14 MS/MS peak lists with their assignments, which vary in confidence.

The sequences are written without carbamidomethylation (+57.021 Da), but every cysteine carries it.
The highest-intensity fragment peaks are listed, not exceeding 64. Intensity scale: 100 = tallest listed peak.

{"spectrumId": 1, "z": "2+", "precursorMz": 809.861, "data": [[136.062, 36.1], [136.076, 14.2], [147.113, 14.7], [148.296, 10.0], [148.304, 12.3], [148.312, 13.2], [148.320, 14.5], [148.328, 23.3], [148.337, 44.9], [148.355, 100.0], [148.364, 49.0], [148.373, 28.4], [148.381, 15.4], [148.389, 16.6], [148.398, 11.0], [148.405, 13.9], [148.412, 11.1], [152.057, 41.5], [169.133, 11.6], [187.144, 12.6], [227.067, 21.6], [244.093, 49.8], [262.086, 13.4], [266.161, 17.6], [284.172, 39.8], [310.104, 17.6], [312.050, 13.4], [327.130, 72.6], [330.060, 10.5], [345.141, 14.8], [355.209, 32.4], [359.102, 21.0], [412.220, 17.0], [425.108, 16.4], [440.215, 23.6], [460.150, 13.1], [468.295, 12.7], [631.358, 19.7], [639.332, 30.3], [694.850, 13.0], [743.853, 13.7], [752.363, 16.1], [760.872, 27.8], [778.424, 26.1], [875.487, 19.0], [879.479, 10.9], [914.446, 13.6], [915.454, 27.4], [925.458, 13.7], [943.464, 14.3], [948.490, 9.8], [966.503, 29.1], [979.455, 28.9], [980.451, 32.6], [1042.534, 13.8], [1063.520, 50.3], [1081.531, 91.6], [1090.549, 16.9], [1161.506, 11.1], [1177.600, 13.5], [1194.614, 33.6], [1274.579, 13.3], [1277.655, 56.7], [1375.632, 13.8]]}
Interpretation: DQT[Phospho]IDSTFYLAHK
Confidence in the match: likely
Alternatives: DQTIDS[Phospho]TFYLAHK (long shot)
The peaks do not settle the modification site.
Peak identities (first sequence):
m/z 147.113: y1
m/z 284.172: y2
m/z 355.209: y3
m/z 468.295: y4
m/z 631.358: y5
m/z 778.424: y6
m/z 879.479: y7
m/z 966.503: y8
m/z 1081.531: y9
m/z 1194.614: y10
m/z 1375.632: y11
m/z 244.093: b2
m/z 425.108: b3
m/z 266.161: y2-18
m/z 948.490: y8-18
m/z 1063.520: y9-18
m/z 1177.600: y10-17
m/z 1277.655: y11-98
m/z 639.332: y11-98^2+
m/z 227.067: b2-17
m/z 327.130: b3-98
m/z 440.215: b4-98
m/z 760.872: p-98^2+
m/z 136.076: imm Y

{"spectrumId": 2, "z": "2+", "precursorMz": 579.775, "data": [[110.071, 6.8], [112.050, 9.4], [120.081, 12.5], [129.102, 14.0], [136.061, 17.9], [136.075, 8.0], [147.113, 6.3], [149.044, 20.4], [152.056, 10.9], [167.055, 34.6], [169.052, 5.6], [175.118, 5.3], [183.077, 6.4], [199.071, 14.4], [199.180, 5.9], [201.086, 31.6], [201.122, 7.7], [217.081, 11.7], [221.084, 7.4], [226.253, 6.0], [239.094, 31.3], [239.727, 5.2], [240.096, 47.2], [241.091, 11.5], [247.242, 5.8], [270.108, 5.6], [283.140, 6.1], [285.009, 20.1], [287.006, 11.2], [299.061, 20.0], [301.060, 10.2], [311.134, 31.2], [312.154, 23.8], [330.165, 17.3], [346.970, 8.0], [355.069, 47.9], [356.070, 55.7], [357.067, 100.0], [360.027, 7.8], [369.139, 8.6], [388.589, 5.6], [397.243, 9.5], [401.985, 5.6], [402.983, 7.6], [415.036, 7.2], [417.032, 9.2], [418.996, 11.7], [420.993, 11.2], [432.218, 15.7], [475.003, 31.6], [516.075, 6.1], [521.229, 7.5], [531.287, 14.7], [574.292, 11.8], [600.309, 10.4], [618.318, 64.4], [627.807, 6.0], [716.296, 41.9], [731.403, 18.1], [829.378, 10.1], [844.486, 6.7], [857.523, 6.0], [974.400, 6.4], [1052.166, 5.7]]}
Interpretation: ESLISVTSS[Phospho]R
Confidence in the match: long shot
Alternatives: ESLISVT[Phospho]SSR (long shot); ESLISVTS[Phospho]SR (long shot)
The peaks do not settle the modification site.
Peak identities (first sequence):
m/z 175.118: y1
m/z 716.296: y6
m/z 829.378: y7
m/z 217.081: b2
m/z 330.165: b3
m/z 432.218: y4-98
m/z 531.287: y5-98
m/z 618.318: y6-98
m/z 731.403: y7-98
m/z 844.486: y8-98
m/z 199.071: b2-18
m/z 312.154: b3-18

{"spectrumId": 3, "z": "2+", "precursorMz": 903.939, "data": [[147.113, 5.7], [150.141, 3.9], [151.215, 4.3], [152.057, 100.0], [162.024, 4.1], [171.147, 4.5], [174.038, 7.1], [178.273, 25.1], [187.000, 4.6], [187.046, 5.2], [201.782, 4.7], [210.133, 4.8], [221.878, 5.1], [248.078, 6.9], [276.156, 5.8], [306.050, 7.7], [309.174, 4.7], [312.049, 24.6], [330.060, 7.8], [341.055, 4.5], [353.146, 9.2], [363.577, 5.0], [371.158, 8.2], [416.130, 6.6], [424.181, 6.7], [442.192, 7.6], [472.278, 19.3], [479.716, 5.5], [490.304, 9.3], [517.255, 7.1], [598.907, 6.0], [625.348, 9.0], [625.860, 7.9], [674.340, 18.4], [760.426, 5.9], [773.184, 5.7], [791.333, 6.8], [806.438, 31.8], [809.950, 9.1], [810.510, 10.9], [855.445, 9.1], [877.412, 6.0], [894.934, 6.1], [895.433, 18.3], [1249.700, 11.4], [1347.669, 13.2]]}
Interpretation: unknown

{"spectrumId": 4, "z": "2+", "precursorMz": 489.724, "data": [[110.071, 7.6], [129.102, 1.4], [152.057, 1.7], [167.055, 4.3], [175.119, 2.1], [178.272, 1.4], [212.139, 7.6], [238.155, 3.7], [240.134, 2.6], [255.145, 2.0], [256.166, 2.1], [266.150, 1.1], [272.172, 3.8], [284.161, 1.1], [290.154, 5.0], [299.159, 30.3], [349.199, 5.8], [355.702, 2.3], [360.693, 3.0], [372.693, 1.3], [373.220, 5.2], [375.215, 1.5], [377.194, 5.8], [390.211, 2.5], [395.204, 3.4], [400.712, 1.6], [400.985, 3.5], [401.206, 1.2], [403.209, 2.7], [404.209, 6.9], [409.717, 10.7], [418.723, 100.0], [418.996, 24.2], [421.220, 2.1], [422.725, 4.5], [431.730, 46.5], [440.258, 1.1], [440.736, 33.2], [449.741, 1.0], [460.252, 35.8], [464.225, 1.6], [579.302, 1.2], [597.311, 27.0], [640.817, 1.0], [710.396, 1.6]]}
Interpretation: T[Phospho]LSGHIDR
Confidence in the match: long shot
Alternatives: TLS[Phospho]HGIDR (long shot); TS[Phospho]LGHIDR (long shot); TLS[Phospho]GHIDR (long shot)
Peak identities (first sequence):
m/z 175.119: y1
m/z 290.154: y2
m/z 597.311: y5
m/z 299.159: y5^2+
m/z 579.302: y5-18
m/z 390.211: y7-18^2+
m/z 284.161: b3-98
m/z 440.736: p-98^2+
m/z 395.204: internal LSGH
m/z 110.071: imm H

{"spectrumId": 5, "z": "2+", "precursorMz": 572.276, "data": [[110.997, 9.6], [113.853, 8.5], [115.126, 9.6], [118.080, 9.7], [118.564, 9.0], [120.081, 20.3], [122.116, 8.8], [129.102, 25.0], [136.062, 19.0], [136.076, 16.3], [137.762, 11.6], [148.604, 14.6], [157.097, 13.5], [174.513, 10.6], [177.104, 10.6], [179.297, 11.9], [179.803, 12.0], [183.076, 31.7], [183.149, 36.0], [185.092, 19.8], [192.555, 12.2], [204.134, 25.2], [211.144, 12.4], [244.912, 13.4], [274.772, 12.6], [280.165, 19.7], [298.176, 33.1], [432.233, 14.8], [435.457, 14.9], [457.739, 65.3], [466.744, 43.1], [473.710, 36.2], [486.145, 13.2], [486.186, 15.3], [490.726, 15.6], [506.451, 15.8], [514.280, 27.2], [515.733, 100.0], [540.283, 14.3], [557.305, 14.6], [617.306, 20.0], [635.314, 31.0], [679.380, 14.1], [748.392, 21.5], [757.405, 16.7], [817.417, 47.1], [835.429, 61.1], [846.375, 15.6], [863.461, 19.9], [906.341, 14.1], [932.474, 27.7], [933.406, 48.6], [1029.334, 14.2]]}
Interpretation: LPSLSS[Phospho]FQGK
Confidence in the match: likely
Alternatives: LPSLS[Phospho]SFQGK (long shot)
The peaks do not settle the modification site.
Peak identities (first sequence):
m/z 204.134: y2
m/z 846.375: y7
m/z 933.406: y8
m/z 515.733: y9^2+
m/z 211.144: b2
m/z 298.176: b3
m/z 129.102: y1-18
m/z 635.314: y6-98
m/z 748.392: y7-98
m/z 835.429: y8-98
m/z 932.474: y9-98
m/z 466.744: y9-98^2+
m/z 280.165: b3-18
m/z 183.149: a2
m/z 157.097: internal PS-28
m/z 185.092: internal PS
m/z 120.081: imm F

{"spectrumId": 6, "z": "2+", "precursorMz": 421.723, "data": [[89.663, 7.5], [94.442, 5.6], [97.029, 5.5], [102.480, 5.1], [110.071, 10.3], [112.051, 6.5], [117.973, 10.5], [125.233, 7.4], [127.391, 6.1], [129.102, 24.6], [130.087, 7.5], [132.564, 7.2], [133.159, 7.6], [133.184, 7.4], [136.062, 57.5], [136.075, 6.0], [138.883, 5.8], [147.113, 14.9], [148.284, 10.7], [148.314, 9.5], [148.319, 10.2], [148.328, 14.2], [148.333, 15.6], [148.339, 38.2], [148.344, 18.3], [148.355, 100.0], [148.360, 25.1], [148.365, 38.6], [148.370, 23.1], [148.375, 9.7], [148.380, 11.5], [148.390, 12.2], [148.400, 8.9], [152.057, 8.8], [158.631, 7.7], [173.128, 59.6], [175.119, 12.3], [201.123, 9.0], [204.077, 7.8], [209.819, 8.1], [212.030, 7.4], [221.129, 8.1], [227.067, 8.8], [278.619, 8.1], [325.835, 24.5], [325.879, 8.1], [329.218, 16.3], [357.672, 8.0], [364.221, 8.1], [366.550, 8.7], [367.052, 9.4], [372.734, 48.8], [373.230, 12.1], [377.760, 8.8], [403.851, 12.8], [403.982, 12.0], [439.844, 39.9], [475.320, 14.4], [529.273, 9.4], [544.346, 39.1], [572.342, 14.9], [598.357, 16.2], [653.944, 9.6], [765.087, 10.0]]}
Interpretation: SLS[Phospho]SKLK
Confidence in the match: very likely
Alternatives: -
Peak identities:
m/z 147.113: y1
m/z 475.320: y4
m/z 201.123: b2
m/z 129.102: y1-18
m/z 130.087: y1-17
m/z 544.346: y5-98
m/z 329.218: y6-98^2+
m/z 598.357: b6-98
m/z 173.128: a2
m/z 372.734: p-98^2+
m/z 373.230: p-98^2+ 13C

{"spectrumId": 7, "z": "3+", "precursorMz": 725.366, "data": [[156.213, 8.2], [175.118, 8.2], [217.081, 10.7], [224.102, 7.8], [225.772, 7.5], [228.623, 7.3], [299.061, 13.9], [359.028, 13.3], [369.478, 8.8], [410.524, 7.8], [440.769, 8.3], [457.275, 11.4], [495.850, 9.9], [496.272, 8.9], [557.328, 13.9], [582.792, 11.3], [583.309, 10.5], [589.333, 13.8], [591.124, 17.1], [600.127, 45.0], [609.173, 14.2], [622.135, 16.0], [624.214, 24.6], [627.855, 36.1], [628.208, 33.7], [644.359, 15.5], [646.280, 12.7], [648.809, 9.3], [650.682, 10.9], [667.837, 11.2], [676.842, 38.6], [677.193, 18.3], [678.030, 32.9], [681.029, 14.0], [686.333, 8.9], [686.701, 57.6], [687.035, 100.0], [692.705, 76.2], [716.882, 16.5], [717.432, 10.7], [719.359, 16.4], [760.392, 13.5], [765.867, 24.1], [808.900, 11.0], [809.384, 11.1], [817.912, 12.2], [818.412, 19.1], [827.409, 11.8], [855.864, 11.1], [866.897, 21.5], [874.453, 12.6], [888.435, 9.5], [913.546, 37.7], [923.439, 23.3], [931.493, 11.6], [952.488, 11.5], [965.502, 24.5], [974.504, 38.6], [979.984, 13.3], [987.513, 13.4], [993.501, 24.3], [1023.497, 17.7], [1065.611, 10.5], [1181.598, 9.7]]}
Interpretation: KSLLDSPHDTS[Phospho]PVKETIAR
Confidence in the match: very likely
Alternatives: KSLLDSPHDT[Phospho]SPVKETIAR (long shot)
The peaks do not settle the modification site.
Peak identities (first sequence):
m/z 175.118: y1
m/z 589.333: y5
m/z 717.432: y6
m/z 913.546: y8
m/z 457.275: y8^2+
m/z 1181.598: y10
m/z 648.809: y11^2+
m/z 765.867: y13^2+
m/z 809.384: y14^2+
m/z 866.897: y15^2+
m/z 923.439: y16^2+
m/z 979.984: y17^2+
m/z 1023.497: y18^2+
m/z 557.328: b5
m/z 644.359: b6
m/z 993.501: b9
m/z 582.792: y10-17^2+
m/z 716.882: y13-98^2+
m/z 760.392: y14-98^2+
m/z 817.912: y15-98^2+
m/z 874.453: y16-98^2+
m/z 974.504: y18-98^2+
m/z 965.502: a9
m/z 692.705: p-98^3+
m/z 719.359: p-18^3+
m/z 818.412: y15-98^2+ 13C

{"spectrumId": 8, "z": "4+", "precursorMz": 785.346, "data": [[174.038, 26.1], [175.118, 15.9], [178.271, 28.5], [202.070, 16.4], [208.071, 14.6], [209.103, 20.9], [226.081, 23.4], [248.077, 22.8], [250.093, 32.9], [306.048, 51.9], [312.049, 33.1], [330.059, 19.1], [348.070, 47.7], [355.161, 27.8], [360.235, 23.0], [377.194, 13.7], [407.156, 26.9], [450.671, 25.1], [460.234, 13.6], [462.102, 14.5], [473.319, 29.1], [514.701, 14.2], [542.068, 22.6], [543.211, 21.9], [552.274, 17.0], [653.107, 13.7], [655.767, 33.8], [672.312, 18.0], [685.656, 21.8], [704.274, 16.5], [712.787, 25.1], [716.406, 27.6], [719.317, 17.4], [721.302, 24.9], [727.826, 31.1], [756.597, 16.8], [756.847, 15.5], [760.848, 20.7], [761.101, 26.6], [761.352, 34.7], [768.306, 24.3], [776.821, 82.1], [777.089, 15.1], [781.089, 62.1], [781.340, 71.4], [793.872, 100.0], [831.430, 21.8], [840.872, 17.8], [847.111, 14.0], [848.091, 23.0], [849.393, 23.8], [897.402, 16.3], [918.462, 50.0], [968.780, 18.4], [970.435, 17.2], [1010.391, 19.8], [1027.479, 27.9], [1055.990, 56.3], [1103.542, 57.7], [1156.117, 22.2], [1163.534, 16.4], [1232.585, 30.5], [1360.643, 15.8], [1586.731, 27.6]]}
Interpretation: HAS[Phospho]VSHNSQGPQNQPEQEGQSDQDIGKR
Confidence in the match: likely
Alternatives: HASVS[Phospho]HNSQGPQNQPEQEGQSDQDIGKR (long shot)
The peaks do not settle the modification site.
Peak identities (first sequence):
m/z 175.118: y1
m/z 360.235: y3
m/z 473.319: y4
m/z 716.406: y6
m/z 831.430: y7
m/z 918.462: y8
m/z 1103.542: y10
m/z 552.274: y10^2+
m/z 1232.585: y11
m/z 1360.643: y12
m/z 1586.731: y14
m/z 793.872: y14^2+
m/z 1027.479: y18^2+
m/z 1055.990: y19^2+
m/z 1163.534: y21^2+
m/z 209.103: b2
m/z 407.156: b7^2+
m/z 450.671: b8^2+
m/z 514.701: b9^2+
m/z 543.211: b10^2+
m/z 655.767: b12^2+
m/z 712.787: b13^2+
m/z 776.821: b14^2+
m/z 672.312: y12-17^2+
m/z 849.393: y15-17^2+
m/z 970.435: y17-17^2+
m/z 377.194: b4-98
m/z 1010.391: b9-18
m/z 704.274: b13-17^2+
m/z 727.826: b14-98^2+
m/z 768.306: b14-17^2+
m/z 840.872: b16-98^2+
m/z 760.848: p-98^4+
m/z 781.089: p-17^4+
m/z 355.161: internal QPE
m/z 761.101: p-98^4+ 13C
m/z 761.352: p-98^4+ 13C2
m/z 781.340: p-17^4+ 13C

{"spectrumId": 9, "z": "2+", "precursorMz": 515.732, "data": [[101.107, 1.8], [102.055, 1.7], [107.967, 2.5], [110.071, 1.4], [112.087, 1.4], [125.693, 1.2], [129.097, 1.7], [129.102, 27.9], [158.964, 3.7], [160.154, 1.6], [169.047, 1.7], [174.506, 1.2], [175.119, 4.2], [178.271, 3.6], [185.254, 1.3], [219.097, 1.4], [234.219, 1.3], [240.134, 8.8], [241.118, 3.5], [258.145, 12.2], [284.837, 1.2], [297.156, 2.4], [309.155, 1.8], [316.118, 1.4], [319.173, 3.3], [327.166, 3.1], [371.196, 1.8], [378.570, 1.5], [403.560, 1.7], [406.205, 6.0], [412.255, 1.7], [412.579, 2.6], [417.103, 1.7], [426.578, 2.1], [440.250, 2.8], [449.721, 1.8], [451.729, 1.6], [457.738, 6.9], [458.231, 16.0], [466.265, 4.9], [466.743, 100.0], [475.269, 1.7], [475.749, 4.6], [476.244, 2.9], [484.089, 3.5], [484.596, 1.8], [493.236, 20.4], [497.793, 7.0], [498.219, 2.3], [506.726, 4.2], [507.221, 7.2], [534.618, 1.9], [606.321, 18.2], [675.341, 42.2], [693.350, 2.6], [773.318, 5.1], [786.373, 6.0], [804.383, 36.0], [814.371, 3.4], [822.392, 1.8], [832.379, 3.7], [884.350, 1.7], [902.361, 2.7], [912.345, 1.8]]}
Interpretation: KES[Phospho]ISSGSR
Confidence in the match: near certain
Alternatives: -
Peak identities:
m/z 175.119: y1
m/z 319.173: y3
m/z 406.205: y4
m/z 493.236: y5
m/z 606.321: y6
m/z 773.318: y7
m/z 902.361: y8
m/z 258.145: b2
m/z 675.341: y7-98
m/z 804.383: y8-98
m/z 884.350: y8-18
m/z 240.134: b2-18
m/z 241.118: b2-17
m/z 327.166: b3-98
m/z 440.250: b4-98
m/z 101.107: a1
m/z 466.743: p-98^2+
m/z 506.726: p-18^2+
m/z 507.221: p-17^2+
m/z 102.055: imm E
m/z 112.087: imm R-17

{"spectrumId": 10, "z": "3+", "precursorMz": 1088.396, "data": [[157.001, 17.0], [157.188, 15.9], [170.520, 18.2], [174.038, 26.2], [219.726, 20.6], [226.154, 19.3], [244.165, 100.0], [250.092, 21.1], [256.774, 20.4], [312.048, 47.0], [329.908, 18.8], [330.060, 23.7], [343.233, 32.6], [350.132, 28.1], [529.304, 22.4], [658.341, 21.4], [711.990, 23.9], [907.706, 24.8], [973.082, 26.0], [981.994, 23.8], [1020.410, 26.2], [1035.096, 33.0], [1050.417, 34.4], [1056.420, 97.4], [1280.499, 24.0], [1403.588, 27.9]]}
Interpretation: unidentified

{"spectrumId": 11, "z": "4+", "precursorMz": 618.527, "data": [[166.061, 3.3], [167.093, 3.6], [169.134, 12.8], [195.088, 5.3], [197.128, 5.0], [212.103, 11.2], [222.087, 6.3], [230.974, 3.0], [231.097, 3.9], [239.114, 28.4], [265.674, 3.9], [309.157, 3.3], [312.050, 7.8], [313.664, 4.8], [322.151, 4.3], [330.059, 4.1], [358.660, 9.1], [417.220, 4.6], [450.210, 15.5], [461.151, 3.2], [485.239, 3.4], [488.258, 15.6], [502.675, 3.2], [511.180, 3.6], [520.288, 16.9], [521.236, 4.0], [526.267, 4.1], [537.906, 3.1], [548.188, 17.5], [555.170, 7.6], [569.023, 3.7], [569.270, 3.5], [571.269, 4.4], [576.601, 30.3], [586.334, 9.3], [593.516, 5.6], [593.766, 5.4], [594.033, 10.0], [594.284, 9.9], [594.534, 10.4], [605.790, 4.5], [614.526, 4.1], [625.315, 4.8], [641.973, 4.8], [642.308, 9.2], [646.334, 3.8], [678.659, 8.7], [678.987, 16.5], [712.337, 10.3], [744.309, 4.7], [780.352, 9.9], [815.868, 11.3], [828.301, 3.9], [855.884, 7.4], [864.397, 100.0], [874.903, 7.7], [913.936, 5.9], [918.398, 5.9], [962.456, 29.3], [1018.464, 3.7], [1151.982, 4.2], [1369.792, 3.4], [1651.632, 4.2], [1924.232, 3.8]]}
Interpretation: THT[Phospho]QPVPASFDREDGQHAQNR
Confidence in the match: near certain
Alternatives: -
Peak identities:
m/z 417.220: y3
m/z 488.258: y4
m/z 625.315: y5
m/z 605.790: y10^2+
m/z 780.352: y13^2+
m/z 815.868: y14^2+
m/z 864.397: y15^2+
m/z 576.601: y15^3+
m/z 913.936: y16^2+
m/z 962.456: y17^2+
m/z 641.973: y17^3+
m/z 239.114: b2
m/z 548.188: b4
m/z 744.309: b6
m/z 855.884: y15-17^2+
m/z 322.151: b3-98
m/z 450.210: b4-98
m/z 646.334: b6-98
m/z 874.903: b16-98^2+
m/z 594.033: p-98^4+
m/z 169.134: internal PV-28
m/z 197.128: internal PV
m/z 594.284: p-98^4+ 13C
m/z 594.534: p-98^4+ 13C2
m/z 642.308: y17^3+ 13C

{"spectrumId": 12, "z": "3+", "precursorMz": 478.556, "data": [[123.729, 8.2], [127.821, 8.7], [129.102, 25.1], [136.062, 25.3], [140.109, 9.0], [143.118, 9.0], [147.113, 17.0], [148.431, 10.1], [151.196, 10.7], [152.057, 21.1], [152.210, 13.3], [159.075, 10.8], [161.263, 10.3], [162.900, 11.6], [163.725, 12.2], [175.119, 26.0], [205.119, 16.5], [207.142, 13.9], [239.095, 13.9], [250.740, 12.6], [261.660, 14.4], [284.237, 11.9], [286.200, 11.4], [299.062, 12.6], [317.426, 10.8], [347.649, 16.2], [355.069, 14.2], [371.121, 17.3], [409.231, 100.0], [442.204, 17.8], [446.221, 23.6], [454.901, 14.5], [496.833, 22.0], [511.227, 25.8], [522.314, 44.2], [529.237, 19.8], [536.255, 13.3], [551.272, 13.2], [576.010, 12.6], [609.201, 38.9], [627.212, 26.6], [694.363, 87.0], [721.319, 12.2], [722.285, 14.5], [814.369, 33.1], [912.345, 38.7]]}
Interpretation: RSS[Phospho]ESIGDLPHR
Confidence in the match: toss-up
Alternatives: RS[Phospho]SESIGDLPHR (toss-up)
The peaks do not settle the modification site.
Peak identities (first sequence):
m/z 175.119: y1
m/z 409.231: y3
m/z 205.119: y3^2+
m/z 522.314: y4
m/z 261.660: y4^2+
m/z 694.363: y6
m/z 627.212: b5
m/z 912.345: b8
m/z 442.204: b4-98
m/z 529.237: b5-98
m/z 609.201: b5-18
m/z 722.285: b6-18
m/z 814.369: b8-98

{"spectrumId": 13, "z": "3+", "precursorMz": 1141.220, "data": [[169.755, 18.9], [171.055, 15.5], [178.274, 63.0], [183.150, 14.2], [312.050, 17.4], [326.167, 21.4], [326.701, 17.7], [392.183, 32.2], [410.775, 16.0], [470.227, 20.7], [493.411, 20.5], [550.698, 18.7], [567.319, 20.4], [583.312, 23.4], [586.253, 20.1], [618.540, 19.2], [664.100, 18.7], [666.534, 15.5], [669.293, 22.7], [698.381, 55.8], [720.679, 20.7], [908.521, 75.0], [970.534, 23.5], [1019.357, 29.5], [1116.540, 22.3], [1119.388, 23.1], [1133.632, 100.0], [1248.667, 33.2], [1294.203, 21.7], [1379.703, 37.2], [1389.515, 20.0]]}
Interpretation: unassigned

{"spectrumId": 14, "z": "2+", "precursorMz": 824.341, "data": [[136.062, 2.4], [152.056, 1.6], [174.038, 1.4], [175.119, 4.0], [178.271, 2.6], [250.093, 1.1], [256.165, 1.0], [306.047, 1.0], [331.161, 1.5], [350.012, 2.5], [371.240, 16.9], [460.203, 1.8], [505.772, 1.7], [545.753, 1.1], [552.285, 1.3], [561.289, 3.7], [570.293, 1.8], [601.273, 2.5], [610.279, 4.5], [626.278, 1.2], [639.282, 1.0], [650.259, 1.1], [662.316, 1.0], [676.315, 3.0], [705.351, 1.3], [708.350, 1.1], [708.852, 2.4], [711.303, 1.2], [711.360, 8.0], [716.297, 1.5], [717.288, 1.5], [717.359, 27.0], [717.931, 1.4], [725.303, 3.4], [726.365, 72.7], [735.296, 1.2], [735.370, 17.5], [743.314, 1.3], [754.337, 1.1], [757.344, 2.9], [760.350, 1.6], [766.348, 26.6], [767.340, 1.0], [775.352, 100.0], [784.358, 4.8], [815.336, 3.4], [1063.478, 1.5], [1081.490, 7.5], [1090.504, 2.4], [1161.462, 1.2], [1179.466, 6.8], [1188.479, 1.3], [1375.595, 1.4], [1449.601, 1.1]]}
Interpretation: KSDEPS[Phospho]REST[Phospho]PVR
Confidence in the match: likely
Alternatives: KSDEPS[Phospho]RES[Phospho]TPVR (long shot); KSDEPSRES[Phospho]T[Phospho]PVR (long shot)
The peaks do not settle the modification site.
Peak identities (first sequence):
m/z 175.119: y1
m/z 371.240: y3
m/z 639.282: y5
m/z 1188.479: y9
m/z 331.161: b3
m/z 460.203: b4
m/z 1090.504: y9-98
m/z 545.753: y9-98^2+
m/z 610.279: y10-98^2+
m/z 650.259: y10-18^2+
m/z 711.303: y12-98^2+
m/z 626.278: b6-98
m/z 1179.466: b10-98
m/z 1375.595: b12-98
m/z 775.352: p-98^2+
m/z 815.336: p-18^2+

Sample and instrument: Organisms in this study: Saccharomyces cerevisiae and Homo sapiens. Source instrument: Orbitrap Fusion Lumos.